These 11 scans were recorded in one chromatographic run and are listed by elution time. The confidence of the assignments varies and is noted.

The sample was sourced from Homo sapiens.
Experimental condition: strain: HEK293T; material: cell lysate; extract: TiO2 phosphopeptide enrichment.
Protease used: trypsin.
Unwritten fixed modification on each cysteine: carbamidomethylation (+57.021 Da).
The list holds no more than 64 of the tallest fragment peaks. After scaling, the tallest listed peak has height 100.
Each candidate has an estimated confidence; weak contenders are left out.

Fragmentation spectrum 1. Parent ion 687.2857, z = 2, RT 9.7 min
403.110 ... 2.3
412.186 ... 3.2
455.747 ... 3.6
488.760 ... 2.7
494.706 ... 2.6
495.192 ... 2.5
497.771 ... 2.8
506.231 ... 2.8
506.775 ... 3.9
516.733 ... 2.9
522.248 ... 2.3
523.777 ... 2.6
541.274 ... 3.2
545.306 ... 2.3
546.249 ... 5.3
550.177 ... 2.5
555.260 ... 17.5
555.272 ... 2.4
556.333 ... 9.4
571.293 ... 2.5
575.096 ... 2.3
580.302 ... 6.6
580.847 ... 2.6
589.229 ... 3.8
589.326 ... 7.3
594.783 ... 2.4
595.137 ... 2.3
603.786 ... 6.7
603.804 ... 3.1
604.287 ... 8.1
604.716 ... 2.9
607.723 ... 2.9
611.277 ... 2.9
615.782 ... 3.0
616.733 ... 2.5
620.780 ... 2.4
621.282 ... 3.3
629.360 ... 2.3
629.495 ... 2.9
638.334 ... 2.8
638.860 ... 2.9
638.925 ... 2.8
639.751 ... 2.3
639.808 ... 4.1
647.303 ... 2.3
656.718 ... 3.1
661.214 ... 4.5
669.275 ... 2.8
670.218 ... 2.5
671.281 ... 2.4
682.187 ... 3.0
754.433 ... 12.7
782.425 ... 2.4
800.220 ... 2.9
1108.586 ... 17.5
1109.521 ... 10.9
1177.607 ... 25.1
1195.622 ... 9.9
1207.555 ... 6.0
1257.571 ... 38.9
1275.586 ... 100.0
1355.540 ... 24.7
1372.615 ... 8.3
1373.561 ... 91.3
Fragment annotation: 1373.561 (p) | 555.260 (y9++) | 1108.586 (y10-H3PO4) | 754.433 (y6) | 1109.521 (y9) | 556.333 (y4) | 604.287 (y10++ isotope) | 603.786 (y10++) | 455.747 (y8-H3PO4++) | 594.783 (y10-H2O++)
Peptide: S[+79.9663]PTSS[+79.9663]PTPQRR - likely, 80% / S[+79.9663]PTS[+79.9663]SPTPQRR - unlikely, 10%
Source protein: Dynamin-1 (DNM1, Q05193) | Measured neutral mass: 1372.557 Da

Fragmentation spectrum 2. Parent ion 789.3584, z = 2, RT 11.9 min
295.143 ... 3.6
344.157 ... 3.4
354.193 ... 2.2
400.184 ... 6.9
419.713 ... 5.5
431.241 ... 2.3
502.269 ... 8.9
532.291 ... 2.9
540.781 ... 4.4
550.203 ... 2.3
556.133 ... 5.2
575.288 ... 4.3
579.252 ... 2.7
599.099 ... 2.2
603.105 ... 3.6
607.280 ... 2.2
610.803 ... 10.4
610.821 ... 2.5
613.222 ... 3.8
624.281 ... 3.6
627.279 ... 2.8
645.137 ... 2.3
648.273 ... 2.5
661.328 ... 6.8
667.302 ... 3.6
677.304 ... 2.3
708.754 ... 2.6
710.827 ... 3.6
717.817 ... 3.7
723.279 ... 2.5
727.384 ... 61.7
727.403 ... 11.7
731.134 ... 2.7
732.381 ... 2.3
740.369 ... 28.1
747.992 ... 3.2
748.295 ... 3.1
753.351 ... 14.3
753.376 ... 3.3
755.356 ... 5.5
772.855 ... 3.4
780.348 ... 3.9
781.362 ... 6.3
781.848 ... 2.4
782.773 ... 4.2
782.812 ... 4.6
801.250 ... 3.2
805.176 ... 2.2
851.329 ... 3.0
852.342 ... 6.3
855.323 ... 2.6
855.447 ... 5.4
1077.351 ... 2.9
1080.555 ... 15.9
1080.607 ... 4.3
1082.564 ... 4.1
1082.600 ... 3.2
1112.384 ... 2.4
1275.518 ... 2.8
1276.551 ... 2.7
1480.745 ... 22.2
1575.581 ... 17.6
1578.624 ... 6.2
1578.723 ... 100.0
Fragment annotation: 727.384 (y6) | 740.369 (p-H3PO4++) | 1080.555 (y9) | 753.351 (b8-H3PO4) | 610.803 (y11-H3PO4++) | 502.269 (y4) | 400.184 (b5-H3PO4) | 661.328 (y12-H3PO4++) | 419.713 (y7-NH3++) | 855.447 (y7) | 540.781 (y9++) | 575.288 (y10-H3PO4++) | 780.348 (p-H2O++) | 624.281 (y10++) | 851.329 (b8) | 1275.518 (b12) | 723.279 (b7) | 431.241 (y3)
Peptide: SATAS[+79.9663]PQQPQAQQR - confident, 99%
Modifications: phosphorylation on S5 | Chemical formula: C60H101N22O26P | Explained intensity: 39% | Measured neutral mass: 1576.702 Da

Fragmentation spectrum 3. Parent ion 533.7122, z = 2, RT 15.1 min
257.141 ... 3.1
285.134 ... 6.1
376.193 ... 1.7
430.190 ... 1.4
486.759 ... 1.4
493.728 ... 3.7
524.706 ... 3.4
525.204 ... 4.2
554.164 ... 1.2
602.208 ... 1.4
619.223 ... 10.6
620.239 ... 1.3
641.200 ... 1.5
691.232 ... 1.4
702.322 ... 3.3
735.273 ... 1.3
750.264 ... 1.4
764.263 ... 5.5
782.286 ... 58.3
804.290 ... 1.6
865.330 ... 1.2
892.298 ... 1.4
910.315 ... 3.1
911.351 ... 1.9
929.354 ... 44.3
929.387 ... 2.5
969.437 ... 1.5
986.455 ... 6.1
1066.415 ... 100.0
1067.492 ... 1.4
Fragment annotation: 1066.415 (p) | 782.286 (y5) | 929.354 (y6) | 619.223 (y4) | 285.134 (b2) | 525.204 (p-H2O++ isotope) | 524.706 (p-H2O++) | 257.141 (a2) | 911.351 (y6-H2O) | 376.193 (y3) | 641.200 (internal FYY[+79.9663]S) | 892.298 (b6) | 430.190 (b3-H2O) | 691.232 (b4) | 554.164 (internal FYY[+79.9663])
Peptide: HFYY[+79.9663]SNR - confident, 99%
Modifications: phosphorylation on Y4 | Chemical formula: C46H60N13O15P | Explained intensity: 87% | Source protein: Polycomb group RING finger protein 6 (PCGF6, Q9BYE7) | Measured neutral mass: 1065.410 Da

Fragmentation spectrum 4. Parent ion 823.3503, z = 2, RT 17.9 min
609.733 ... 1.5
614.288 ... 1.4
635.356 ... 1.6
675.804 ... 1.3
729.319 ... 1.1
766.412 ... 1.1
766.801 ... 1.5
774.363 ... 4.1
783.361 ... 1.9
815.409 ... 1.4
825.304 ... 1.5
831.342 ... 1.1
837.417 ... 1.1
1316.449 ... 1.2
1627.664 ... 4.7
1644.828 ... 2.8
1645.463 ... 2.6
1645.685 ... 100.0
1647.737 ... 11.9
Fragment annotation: 1645.685 (p) | 774.363 (p-H3PO4++) | 635.356 (y5) | 766.801 (y12++) | 614.288 (b5) | 729.319 (b6)
Peptide: LNRDDDS[+79.9663]DLYSPR - likely, 75% / LNRDDDSDLYS[+79.9663]PR - unlikely, 5% / LNRDDDSDLY[+79.9663]SPR - unlikely, 5%
Measured neutral mass: 1644.686 Da

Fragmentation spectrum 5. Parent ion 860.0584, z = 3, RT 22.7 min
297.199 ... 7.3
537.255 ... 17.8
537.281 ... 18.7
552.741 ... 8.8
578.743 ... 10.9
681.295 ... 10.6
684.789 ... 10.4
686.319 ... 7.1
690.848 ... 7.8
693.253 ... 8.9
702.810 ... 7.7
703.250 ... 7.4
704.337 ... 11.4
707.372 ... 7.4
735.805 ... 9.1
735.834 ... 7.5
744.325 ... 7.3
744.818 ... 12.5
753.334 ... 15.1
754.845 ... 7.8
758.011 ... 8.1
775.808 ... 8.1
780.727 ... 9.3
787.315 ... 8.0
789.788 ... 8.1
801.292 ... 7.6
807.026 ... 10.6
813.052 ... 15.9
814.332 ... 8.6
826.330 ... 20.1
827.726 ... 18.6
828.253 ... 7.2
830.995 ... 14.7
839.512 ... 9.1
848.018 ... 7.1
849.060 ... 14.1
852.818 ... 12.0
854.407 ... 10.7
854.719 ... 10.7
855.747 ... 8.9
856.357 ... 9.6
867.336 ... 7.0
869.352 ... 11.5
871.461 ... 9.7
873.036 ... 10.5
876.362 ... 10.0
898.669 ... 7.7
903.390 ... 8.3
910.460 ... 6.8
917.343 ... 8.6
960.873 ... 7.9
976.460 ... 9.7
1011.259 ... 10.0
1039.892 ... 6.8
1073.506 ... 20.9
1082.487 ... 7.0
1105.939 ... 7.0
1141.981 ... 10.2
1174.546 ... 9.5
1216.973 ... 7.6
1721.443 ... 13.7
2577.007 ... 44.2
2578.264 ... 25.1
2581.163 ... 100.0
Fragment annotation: 1073.506 (y10) | 537.255 (y10++) | 753.334 (b15++) | 744.818 (b15-NH3++) | 704.337 (b15-H3PO4++) | 976.460 (y9) | 1174.546 (y11) | 702.810 (b14++) | 707.372 (b7) | 744.325 (b15-H2O++) | 1082.487 (b22-H3PO4++)
Peptide: APKPPTDGSTS[+79.9663]PTSTPSEDQEALGK - possible, 40% / APKPPTDGS[+79.9663]TSPTSTPSEDQEALGK - unlikely, 10% / APKPPTDGST[+79.9663]SPTSTPSEDQEALGK - unlikely, 5%
Measured neutral mass: 2577.153 Da

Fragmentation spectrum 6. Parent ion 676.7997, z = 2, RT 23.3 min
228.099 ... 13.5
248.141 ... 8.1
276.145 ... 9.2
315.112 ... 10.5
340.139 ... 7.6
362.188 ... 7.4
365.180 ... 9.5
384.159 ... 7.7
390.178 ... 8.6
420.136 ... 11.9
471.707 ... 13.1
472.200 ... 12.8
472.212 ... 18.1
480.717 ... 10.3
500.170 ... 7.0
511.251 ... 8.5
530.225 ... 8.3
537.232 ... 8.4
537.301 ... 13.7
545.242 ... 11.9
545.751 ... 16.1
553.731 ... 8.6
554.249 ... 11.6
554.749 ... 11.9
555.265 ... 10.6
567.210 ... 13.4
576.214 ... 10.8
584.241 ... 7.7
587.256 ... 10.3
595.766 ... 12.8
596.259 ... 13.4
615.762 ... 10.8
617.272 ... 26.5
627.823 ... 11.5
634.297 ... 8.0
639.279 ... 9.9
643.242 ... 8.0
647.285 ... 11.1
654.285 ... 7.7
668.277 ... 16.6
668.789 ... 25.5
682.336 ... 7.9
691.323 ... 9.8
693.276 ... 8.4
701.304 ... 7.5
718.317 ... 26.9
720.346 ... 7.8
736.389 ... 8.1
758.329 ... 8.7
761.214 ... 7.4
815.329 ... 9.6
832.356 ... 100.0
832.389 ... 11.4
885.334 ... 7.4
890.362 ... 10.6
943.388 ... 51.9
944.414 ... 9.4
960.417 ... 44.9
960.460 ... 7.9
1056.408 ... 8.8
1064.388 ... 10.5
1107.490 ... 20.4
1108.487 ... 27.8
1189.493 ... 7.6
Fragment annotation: 832.356 (y6) | 943.388 (y7-NH3) | 960.417 (y7) | 1108.487 (y8 isotope) | 718.317 (y5) | 617.272 (y4) | 1107.490 (y8) | 668.277 (p-NH3++) | 228.099 (b3-H2O) | 596.259 (y9-NH3++) | 471.707 (y7-H2O++) | 472.200 (y7-NH3++) | 595.766 (y9-H2O++) | 545.242 (y8-H2O++) | 554.749 (y8++ isotope) | 554.249 (y8++) | 480.717 (y7++) | 639.279 (y10-H2O++) | 815.329 (y6-NH3) | 390.178 (internal FQN) | 701.304 (y5-NH3)
Peptide: GSTFQNTY[+79.9663]NLK - confident, 99%
Modifications: phosphorylation on Y8 | Chemical formula: C56H86N15O22P | Explained intensity: 52% | Source protein: Serine/threonine-protein phosphatase 2A regulatory subunit B'' subunit alpha (PPP2R3A, Q06190) | Measured neutral mass: 1351.585 Da

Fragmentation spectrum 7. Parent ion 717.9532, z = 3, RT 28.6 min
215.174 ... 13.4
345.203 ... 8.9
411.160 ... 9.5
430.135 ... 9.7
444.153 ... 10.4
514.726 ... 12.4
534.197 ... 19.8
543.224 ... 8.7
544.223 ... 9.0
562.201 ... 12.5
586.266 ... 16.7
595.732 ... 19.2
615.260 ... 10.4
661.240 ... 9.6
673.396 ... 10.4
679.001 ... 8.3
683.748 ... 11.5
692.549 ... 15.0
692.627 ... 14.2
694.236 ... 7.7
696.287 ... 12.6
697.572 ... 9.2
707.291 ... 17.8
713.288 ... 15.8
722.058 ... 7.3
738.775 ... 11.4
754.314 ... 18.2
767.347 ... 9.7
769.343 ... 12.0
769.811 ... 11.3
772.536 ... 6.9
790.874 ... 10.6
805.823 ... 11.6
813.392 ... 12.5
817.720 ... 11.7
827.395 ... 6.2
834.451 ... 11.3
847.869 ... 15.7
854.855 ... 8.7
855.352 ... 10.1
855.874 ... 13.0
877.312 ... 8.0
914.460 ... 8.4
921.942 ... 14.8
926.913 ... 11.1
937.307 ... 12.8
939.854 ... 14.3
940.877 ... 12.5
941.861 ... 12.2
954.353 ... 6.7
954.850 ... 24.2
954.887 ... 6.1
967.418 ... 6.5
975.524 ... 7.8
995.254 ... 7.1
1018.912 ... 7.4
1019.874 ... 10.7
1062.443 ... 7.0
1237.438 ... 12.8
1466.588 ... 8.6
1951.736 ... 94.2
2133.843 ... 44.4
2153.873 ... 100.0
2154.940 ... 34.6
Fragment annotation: 1951.736 (y15) | 954.850 (b15++) | 696.287 (y11-H2O++) | 562.201 (b8++) | 813.392 (y7) | 769.811 (y12++) | 444.153 (b3) | 855.352 (y14++ isotope) | 661.240 (b10-H2O++) | 543.224 (b4) | 854.855 (y14++) | 1018.912 (b16++)
Peptide: SLY[+79.9663]VAEY[+79.9663]HSEPVEDEKP - probable, 95%
Modifications: phosphorylation on Y3 and phosphorylation on Y7 | Chemical formula: C89H132N20O38P2 | Explained intensity: 23% | Source protein: Probable ATP-dependent RNA helicase DDX6 (DDX6, P26196) | Measured neutral mass: 2150.838 Da

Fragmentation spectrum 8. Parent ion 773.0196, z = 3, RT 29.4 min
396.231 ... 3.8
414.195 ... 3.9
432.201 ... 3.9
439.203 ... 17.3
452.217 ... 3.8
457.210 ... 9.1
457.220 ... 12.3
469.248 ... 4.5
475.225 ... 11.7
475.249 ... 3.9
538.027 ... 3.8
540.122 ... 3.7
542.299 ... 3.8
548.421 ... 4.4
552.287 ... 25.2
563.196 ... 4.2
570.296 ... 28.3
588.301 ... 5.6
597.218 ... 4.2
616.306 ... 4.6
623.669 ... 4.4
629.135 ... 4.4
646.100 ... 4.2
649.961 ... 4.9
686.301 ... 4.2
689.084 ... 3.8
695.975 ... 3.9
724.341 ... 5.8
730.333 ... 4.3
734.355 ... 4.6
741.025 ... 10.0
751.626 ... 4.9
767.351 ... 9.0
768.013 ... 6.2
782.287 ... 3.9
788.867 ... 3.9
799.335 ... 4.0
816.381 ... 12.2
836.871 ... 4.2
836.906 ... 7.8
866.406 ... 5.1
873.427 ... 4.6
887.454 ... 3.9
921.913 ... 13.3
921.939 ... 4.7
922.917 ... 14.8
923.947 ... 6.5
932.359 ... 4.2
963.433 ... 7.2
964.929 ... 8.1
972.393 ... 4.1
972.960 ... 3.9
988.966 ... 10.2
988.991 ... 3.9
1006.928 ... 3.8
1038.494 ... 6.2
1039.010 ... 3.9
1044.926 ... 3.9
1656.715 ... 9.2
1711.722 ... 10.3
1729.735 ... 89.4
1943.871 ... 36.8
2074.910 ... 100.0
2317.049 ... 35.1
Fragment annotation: 2074.910 (y18) | 1729.735 (y15) | 1943.871 (y17) | 2317.049 (p) | 570.296 (b5-H2O) | 921.913 (y16++) | 816.381 (y15-H3PO4++) | 475.225 (b4) | 1711.722 (y15-H2O) | 988.966 (y18-H3PO4++) | 457.210 (b4-H2O) | 767.351 (p-NH3+++) | 963.433 (y17-H2O++) | 588.301 (b5) | 836.871 (y14++) | 799.335 (y6) | 887.454 (y8-H3PO4)
Peptide: EIMTLGQENQTSSVS[+79.9663]DDRVK - probable, 85%
Modifications: phosphorylation on S15 | Chemical formula: C90H154N27O40PS | Explained intensity: 59% | Source protein: Sentrin-specific protease 5 (SENP5, Q96HI0) | Measured neutral mass: 2316.037 Da

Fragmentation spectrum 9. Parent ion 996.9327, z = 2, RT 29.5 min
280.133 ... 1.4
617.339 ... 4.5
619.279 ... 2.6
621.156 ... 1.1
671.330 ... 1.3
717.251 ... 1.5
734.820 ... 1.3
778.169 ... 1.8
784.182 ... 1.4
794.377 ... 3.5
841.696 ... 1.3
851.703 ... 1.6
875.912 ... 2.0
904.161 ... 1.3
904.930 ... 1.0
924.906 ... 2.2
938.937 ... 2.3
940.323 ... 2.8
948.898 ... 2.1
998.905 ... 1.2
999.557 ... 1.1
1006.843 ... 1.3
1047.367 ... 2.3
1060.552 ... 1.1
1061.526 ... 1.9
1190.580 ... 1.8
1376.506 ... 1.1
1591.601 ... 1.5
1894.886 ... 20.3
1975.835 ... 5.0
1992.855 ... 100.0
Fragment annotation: 1992.855 (p) | 617.339 (y5) | 794.377 (y14-H3PO4++) | 619.279 (b6-H3PO4) | 1047.367 (b9) | 924.906 (y15++) | 875.912 (y15-H3PO4++) | 717.251 (b6) | 1591.601 (b14) | 280.133 (a3) | 1060.552 (y9)
Peptide: SGYIS[+79.9663]ESENSEISQQVR - likely, 80% / SGY[+79.9663]ISESENSEISQQVR - unlikely, 5%
Source protein: ATPase family AAA domain-containing protein 5 (ATAD5, Q96QE3) | Measured neutral mass: 1991.851 Da

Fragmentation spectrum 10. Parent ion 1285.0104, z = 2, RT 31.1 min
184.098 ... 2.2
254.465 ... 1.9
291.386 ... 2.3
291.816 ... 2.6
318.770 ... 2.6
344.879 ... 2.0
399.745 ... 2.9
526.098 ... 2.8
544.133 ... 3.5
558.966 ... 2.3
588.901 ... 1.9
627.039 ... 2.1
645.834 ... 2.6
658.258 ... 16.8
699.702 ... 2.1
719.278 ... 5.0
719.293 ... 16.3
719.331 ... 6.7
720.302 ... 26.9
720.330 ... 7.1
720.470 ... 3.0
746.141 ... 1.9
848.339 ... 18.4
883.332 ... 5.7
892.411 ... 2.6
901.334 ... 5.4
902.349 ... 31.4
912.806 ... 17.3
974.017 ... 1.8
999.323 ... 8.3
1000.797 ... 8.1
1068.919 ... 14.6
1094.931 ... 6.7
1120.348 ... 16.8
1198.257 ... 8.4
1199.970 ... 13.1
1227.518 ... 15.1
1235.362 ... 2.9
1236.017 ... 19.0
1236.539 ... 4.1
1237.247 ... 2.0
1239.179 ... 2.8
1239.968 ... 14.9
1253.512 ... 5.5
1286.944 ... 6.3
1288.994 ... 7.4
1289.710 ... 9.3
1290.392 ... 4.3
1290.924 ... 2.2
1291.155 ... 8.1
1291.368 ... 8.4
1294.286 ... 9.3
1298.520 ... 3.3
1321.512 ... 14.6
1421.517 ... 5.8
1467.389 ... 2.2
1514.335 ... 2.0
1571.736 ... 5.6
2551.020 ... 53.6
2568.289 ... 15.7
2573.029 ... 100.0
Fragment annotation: 902.349 (y7-NH3) | 1236.017 (p-H3PO4++) | 848.339 (y6) | 658.258 (b6) | 719.293 (y5) | 999.323 (b9) | 1421.517 (b13) | 901.334 (b9-H3PO4)
Peptide: TATCHSSSS[+79.9663]PPIDAASAEPY[+79.9663]GFR - unlikely, 35% / TATCHSSS[+79.9663]SPPIDAASAEPY[+79.9663]GFR - unlikely, 15% / TATCHSS[+79.9663]SSPPIDAASAEPY[+79.9663]GFR - unlikely, 10%
Measured neutral mass: 2568.006 Da

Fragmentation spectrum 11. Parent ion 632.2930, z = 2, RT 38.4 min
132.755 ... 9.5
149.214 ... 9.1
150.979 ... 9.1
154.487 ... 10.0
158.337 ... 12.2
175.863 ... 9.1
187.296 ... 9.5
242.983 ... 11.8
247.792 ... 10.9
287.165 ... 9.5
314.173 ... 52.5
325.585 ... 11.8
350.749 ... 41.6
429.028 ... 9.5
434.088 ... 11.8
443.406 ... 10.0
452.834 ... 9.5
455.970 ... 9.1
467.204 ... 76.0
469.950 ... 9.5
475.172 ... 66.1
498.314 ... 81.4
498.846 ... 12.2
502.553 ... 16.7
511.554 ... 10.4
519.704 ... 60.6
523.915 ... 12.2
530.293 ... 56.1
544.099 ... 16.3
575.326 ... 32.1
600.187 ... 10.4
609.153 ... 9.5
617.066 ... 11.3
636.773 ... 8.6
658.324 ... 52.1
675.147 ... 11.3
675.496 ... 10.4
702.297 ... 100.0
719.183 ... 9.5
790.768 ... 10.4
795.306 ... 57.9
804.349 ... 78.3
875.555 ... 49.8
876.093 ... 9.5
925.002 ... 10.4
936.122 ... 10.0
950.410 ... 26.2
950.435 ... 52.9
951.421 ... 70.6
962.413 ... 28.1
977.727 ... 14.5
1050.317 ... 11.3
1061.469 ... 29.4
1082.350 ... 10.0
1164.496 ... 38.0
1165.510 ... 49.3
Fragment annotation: 702.297 (y5) | 467.204 (y7-NH3++) | 475.172 (y3) | 314.173 (b3) | 658.324 (b6-H2O) | 1164.496 (y9) | 950.410 (y7)
Peptide: VDVFTNLGY[+79.9663]R - probable, 90%
Modifications: phosphorylation on Y9 | Chemical formula: C54H83N14O19P | Explained intensity: 28% | Source protein: THO complex subunit 6 (THOC6, Q86W42) | Measured neutral mass: 1262.571 Da